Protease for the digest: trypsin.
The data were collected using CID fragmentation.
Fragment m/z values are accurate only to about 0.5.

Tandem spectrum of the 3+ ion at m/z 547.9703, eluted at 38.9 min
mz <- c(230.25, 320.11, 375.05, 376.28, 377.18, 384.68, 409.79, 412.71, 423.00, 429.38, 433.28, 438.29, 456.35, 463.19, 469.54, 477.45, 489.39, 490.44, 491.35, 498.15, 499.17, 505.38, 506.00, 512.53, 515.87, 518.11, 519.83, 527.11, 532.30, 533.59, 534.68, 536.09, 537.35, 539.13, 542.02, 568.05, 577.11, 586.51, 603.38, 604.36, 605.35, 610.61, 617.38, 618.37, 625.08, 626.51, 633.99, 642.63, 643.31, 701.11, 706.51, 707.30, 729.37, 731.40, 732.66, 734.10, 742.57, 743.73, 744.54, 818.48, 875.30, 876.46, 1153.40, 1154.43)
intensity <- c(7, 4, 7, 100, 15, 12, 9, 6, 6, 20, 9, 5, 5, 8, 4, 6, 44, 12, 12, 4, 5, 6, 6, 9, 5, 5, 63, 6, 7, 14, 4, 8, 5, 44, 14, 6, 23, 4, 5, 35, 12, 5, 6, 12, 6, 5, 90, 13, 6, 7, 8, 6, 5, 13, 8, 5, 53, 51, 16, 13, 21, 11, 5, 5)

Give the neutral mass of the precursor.
Result 1640.889 Da; calc: (m/z − 1.00728) × 3.

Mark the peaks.
y1+ 376.28
y1+ 13C 377.18
b5++ 409.79
y5++ 412.71
b6-H2O++ 429.38
b6++ 438.29
y6++ 456.35
y2+ 489.39
y2+ 13C 490.44
b7++ 519.83
precursor-H2O+++ 542.02
b8++ or y8++ 577.11
y3+ 604.36
y3+ 13C 605.35
b3+ 618.37
b9++ 633.99
b4+ 731.40
b5+ 818.48

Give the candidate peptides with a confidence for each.
- [TMT6plex]-C[Carbamidomethyl]VELSGYDLK[TMT6plex] - 99%